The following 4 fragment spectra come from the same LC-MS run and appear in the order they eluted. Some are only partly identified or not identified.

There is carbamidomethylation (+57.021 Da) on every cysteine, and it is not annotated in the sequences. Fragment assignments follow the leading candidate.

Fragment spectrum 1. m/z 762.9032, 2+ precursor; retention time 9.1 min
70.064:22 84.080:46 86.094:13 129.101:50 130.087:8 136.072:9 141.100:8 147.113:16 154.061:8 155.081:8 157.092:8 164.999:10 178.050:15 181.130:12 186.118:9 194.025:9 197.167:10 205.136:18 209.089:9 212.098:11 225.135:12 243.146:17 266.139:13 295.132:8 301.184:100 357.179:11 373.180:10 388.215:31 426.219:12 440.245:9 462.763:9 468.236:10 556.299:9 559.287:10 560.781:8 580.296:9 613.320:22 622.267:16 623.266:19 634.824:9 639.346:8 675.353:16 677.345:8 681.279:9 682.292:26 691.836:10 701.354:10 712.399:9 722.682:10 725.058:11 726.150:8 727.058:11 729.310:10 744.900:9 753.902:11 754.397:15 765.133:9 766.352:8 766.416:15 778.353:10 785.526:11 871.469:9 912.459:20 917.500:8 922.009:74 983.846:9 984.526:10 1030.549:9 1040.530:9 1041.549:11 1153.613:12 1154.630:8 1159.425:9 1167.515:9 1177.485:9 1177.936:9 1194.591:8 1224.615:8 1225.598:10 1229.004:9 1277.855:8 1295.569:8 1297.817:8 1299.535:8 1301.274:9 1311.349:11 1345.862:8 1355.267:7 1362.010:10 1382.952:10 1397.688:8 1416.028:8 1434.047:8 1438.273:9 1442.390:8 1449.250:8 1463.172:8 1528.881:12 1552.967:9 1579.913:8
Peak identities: [(147.113, "y1 +K"), (301.184, "y3 +PG"), (388.215, "y4 +S"), (556.299, "y6 +PA"), (712.399, "y8 +VG"), (1040.530, "y12"), (1153.613, "y13 +L"), (243.146, "b2 +KN"), (613.320, "b6"), (912.459, "b9 +EAV"), (1224.615, "b13"), (129.101, "y1-H2O"), (130.087, "y1-NH3"), (766.416, "y9-NH3"), (225.135, "b2-H2O"), (468.236, "b4-NH3"), (560.781, "b12-NH3^2"), (753.902, "p-H2O^2"), (754.397, "p-NH3^2"), (70.064, "imm. P"), (84.080, "imm. K-NH3"), (86.094, "imm. L/I")]
Proposed sequence: KNELGAEAVGPASPGK (firm, 99%)

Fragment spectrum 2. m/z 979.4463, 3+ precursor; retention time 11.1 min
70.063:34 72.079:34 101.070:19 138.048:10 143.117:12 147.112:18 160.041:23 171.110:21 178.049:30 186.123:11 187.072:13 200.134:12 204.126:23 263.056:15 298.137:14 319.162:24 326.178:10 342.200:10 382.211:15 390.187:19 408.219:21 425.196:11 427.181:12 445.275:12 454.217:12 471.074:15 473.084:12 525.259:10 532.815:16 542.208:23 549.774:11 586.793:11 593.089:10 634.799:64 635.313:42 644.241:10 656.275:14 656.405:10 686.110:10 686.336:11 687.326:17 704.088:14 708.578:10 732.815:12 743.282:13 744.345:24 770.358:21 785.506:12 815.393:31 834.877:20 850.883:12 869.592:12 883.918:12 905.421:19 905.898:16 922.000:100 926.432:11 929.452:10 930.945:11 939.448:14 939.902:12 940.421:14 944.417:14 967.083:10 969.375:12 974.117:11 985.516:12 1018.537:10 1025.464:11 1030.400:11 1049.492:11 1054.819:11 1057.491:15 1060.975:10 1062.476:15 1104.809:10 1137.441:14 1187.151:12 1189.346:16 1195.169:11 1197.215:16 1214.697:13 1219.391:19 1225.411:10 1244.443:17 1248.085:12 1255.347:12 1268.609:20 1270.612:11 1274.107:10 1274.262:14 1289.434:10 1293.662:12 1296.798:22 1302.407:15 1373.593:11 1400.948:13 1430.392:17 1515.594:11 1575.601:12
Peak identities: [(147.112, "y1 +K"), (319.162, "y3 +DG"), (687.326, "y7"), (744.345, "y8 +G"), (815.393, "y9 +A"), (944.417, "y10 +E"), (1057.491, "y11 +L"), (1268.609, "y13 +PN"), (634.799, "y13^2"), (905.421, "y18^2"), (171.110, "b2 +VA"), (939.902, "b18^2"), (1060.975, "b20^2 +LE"), (186.123, "y2-H2O"), (926.432, "y10-H2O"), (1025.464, "y20-H2O^2"), (143.117, "a2"), (298.137, "int PAE"), (427.181, "int PAEE"), (542.208, "int PEGEE"), (70.063, "imm. P"), (72.079, "imm. V"), (101.070, "imm. Q")]
Proposed sequence: VAGESQKPAEEPEGEEPNLEAGPEAADGK selected as M+1 (tentative, 60%); else VAGESQ[+0.9840]KPAEEPEGEEPNLEAGPEAADGK (speculative, 20%)
The 1 Da shift has two readings: isotope or deamidation.

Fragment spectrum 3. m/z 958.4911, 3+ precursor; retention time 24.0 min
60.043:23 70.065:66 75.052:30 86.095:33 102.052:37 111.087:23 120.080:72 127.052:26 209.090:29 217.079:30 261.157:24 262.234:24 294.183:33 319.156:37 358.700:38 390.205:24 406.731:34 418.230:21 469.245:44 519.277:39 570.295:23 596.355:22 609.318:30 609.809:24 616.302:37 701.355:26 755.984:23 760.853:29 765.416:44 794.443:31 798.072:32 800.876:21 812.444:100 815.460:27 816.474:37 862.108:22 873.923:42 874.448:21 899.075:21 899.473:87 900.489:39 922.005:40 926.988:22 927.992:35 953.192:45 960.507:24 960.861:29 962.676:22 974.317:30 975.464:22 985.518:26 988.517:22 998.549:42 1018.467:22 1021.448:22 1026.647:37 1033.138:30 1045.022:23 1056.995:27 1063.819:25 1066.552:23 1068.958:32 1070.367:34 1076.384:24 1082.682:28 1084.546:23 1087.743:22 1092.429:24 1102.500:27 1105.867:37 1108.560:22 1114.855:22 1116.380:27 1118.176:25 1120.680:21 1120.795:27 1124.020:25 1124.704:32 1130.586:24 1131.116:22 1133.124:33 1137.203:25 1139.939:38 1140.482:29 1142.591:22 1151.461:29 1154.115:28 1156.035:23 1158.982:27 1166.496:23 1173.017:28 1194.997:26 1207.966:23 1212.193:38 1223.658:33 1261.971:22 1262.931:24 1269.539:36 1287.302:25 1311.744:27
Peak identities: [(319.156, "y3 +N[+0.9840]GK"), (418.230, "y4 +V"), (519.277, "y5 +T"), (812.444, "y8 +PPV"), (406.731, "y8^2"), (899.473, "y9 +S"), (998.549, "y10 +V"), (616.302, "b5"), (794.443, "y8-H2O"), (1223.658, "y12-NH3"), (209.090, "b2-H2O"), (469.245, "b4-H2O"), (294.183, "int PPV"), (390.205, "int LFE"), (70.065, "imm. P"), (86.095, "imm. L/I"), (120.080, "imm. F")]
Proposed sequence: EPLFEPVTSLDSFGNLEVSPPVTVN[+0.9840]GK (speculative, 25%)

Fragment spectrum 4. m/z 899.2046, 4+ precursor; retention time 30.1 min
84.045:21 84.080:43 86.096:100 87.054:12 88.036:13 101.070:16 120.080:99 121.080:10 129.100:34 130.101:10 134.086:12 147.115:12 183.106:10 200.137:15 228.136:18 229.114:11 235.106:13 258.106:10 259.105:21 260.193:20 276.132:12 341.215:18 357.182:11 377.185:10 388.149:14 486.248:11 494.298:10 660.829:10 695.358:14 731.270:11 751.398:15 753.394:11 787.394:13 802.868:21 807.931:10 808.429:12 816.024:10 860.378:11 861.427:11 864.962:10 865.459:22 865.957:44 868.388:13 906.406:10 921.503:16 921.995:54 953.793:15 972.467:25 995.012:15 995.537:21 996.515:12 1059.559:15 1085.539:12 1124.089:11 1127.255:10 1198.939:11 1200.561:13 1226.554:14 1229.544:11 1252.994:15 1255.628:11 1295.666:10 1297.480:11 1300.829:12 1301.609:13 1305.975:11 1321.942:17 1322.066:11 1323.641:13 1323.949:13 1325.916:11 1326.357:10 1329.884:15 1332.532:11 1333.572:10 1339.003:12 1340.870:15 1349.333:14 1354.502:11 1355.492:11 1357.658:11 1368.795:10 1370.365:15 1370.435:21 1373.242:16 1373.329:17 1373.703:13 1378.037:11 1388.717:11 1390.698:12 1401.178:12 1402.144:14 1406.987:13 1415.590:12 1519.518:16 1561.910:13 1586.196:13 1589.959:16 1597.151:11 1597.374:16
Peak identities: [(147.115, "y1 +K"), (260.193, "y2 +I"), (494.298, "y4 +SF"), (906.406, "y7 +CHD"), (1388.717, "y13"), (751.398, "y14^2 +I"), (807.931, "y15^2 +L"), (864.962, "y16^2 +N"), (921.503, "y17^2 +L"), (1059.559, "y19^2 +EF"), (787.394, "b7"), (972.467, "b9 +GQ"), (1085.539, "b10 +L"), (1200.561, "b11 +D"), (802.868, "b14^2 +FQE"), (228.136, "int IGG"), (388.149, "int SDGQ"), (84.045, "imm. E-H2O"), (84.080, "imm. K-NH3"), (86.096, "imm. L/I"), (101.070, "imm. Q"), (120.080, "imm. F"), (808.429, "y15^2 iso1"), (865.459, "y16^2 iso1"), (865.957, "y16^2 iso2")]
Proposed sequence: KLDLDSDGQLDFQEFLNLIGGLAIACHDSFIK selected as M+1 (tentative, 55%); else KLDLDSDGQLDFQEFLN[+0.9840]LIGGLAIACHDSFIK (speculative, 15%); else KLDLDSDGQLDFQ[+0.9840]EFLNLIGGLAIACHDSFIK (speculative, 15%)

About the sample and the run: Material from Sus scrofa domesticus was analysed. Experimental condition: strain: Large White x Landrace crossbred sows; time: day 6 after onset of estrus or insemination; method: Agilent 6550 Q-TOF, reversed-phase C18, positive ESI, auto MS/MS. Proteins were cut into peptides with trypsin. Fragmented using CID.